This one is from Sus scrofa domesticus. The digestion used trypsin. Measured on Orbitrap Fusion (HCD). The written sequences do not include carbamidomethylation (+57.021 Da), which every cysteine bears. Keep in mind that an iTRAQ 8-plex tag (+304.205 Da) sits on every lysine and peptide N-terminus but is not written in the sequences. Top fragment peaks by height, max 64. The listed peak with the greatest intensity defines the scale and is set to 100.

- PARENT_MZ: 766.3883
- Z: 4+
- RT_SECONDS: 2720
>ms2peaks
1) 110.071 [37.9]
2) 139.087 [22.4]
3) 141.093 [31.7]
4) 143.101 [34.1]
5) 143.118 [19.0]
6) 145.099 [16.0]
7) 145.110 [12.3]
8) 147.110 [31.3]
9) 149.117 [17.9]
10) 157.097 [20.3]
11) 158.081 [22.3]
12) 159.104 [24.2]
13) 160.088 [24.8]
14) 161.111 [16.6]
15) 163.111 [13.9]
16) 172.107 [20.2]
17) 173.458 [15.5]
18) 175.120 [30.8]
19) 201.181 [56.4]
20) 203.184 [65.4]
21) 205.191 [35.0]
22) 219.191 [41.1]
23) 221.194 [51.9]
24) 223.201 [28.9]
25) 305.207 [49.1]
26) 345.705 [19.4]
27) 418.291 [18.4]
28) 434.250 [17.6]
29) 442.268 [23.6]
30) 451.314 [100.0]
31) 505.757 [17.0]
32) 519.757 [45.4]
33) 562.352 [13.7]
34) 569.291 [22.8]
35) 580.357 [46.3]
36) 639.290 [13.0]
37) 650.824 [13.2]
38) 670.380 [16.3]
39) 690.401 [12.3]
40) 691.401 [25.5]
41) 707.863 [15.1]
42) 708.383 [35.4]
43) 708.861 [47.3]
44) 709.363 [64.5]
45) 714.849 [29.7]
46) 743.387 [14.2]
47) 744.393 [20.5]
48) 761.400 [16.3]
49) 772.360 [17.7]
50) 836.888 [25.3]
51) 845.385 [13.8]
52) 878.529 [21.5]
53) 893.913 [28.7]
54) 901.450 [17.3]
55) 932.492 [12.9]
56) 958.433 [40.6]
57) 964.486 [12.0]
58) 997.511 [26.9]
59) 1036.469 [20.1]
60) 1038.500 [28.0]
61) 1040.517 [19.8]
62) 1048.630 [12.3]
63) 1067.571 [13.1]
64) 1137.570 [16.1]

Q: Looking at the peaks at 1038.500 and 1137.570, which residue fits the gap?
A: The gap amounts to 99.070; the matching residue is valine (V) at residue mass 99.068.

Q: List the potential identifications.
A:
  HIDCAHVYQN(+0.98)ENEVGLGLQEK - 0.95

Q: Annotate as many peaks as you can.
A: Imm-H (110.07); y3-18^2 (345.71); b1 (442.27); y1 (451.31); b6^2 (519.76); y2-18 (562.35); b7^2 (569.29); y2 (580.36); b13^3 (639.29); b8^2 (650.82); b3 (670.38); y3-18 (690.40); y3-17 (691.40); b9^2 (714.85); b10^2 (772.36); b11^2 (836.89); y5 (878.53); b12^2 (893.91); b5 (901.45); b13^2 (958.43); b15^2 (1036.47); b6 (1038.50); y7 (1048.63); b7 (1137.57)

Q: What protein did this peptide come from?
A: Aldo-keto reductase family 1 member B1 (AKR1B1, P80276), residues 42 to 62 (not unique: other genes encoding it, 9).

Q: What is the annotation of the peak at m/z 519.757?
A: The signal at m/z 519.757 corresponds to b6^2, namely the first 6 residues (HIDCAH), charge 2+.

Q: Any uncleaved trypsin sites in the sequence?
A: Count: 0.

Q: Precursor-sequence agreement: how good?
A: The calculated m/z equals 766.3920; accordingly, the error equals -4.8 ppm.